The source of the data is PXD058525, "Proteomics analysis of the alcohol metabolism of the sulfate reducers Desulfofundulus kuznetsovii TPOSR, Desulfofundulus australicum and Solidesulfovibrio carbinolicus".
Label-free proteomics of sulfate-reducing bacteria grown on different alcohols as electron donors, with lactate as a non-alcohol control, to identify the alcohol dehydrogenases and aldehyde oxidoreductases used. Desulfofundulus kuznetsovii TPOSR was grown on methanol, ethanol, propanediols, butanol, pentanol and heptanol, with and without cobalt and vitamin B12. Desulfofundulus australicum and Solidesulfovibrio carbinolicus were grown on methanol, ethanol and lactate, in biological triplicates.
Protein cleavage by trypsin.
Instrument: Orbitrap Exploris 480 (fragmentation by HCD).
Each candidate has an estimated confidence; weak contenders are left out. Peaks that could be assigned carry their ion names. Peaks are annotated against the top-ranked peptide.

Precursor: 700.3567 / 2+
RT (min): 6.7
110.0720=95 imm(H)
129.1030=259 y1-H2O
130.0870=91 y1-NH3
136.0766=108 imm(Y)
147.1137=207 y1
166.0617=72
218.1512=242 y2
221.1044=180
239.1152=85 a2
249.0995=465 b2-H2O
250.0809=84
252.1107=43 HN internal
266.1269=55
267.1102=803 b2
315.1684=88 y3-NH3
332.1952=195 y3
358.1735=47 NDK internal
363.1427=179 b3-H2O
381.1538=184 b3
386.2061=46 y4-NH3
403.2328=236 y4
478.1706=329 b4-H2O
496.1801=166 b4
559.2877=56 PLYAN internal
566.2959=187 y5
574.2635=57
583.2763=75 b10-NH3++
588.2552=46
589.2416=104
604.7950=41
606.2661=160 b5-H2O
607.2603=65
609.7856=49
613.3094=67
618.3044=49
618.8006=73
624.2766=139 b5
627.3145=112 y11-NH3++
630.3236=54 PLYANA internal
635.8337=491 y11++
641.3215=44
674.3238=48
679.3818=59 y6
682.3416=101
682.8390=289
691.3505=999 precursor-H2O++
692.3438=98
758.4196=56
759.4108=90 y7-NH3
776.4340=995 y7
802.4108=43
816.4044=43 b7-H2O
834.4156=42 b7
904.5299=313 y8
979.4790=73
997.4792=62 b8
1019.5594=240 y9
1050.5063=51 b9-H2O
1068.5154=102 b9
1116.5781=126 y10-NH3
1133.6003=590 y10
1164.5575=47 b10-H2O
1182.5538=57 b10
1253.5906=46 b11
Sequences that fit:
#1 EHNDKPLYANAK | 99%
PTMs: none
Molecular formula: C61H94N18O20
Calculated mass: 1398.6892 Da
Error: +6.9 ppm
Matched intensity: 84%
Cleavages seen: 11 of 11
Order not fixed by the main ion series: none